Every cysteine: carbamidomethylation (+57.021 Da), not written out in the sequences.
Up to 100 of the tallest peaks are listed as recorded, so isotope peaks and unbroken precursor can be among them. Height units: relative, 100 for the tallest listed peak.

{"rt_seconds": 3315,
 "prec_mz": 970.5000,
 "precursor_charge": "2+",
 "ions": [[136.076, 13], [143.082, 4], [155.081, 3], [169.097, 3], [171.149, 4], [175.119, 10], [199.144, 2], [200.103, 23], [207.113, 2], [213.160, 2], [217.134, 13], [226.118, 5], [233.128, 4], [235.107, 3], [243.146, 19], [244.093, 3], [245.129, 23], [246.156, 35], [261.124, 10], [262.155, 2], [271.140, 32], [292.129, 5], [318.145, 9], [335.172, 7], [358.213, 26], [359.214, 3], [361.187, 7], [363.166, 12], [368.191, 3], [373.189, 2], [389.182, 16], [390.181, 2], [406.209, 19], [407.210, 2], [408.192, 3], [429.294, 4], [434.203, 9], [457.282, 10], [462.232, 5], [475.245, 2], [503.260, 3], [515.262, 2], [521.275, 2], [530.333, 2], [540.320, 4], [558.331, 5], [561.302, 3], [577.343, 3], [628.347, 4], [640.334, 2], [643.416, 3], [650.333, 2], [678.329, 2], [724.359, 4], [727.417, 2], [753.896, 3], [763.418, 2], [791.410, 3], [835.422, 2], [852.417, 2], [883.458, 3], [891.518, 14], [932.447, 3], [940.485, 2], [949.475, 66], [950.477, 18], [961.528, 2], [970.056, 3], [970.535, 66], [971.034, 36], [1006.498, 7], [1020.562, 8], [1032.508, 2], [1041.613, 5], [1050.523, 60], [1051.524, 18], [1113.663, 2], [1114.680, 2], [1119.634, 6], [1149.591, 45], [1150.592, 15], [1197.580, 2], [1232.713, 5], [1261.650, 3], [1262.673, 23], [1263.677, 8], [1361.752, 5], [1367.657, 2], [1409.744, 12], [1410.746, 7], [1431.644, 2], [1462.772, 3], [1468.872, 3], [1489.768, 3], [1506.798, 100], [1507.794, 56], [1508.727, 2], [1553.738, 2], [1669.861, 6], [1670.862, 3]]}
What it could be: {"AAGAYPFLVTPQYVTDAR": "99%"}
Formula: C90H134N22O26
Mass error: +0.8 ppm
Matched intensity: 75%
Neutral mass: 1938.985 Da
Peak labels:
136.076  immonium Y
143.082  b(2)
175.119  y(1)
200.103  b(3)
207.113  int AY-CO
213.160  int LV
217.134  int PF-CO
226.118  int PQ
233.128  int YP-CO
235.107  int AY
243.146  a(4)
245.129  int PF
246.156  y(2)
261.124  int YP
271.140  b(4)
292.129  int QY
358.213  int PFL
359.214  int PFL 13C
361.187  y(3)
363.166  int AGAY
389.182  int PQY
406.209  a(5)
407.210  a(5) 13C
408.192  int YPF
434.203  b(5)
457.282  int PFLV
462.232  y(4)
521.275  int YPFL
558.331  int PFLVT
561.302  y(5)
650.333  a(7)
678.329  b(7)
724.359  y(6)
753.896  y(13)++
763.418  a(8)
791.410  b(8)
852.417  y(7)
932.447  y(8)-NH3
949.475  y(8)
950.477  y(8) 13C
1032.508  y(9)-H2O
1050.523  y(9)
1051.524  y(9) 13C
1149.591  y(10)
1150.592  y(10) 13C
1262.673  y(11)
1263.677  y(11) 13C
1409.744  y(12)
1410.746  y(12) 13C
1489.768  y(13)-NH3
1506.798  y(13)
1507.794  y(13) 13C
1669.861  y(14)
1670.862  y(14) 13C

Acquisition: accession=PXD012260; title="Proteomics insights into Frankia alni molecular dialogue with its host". The biological material was derived from Frankia alni ACN14a. Sample details: strain: ACN14a. The sample was digested using trypsin. The instrument in this experiment was Q Exactive.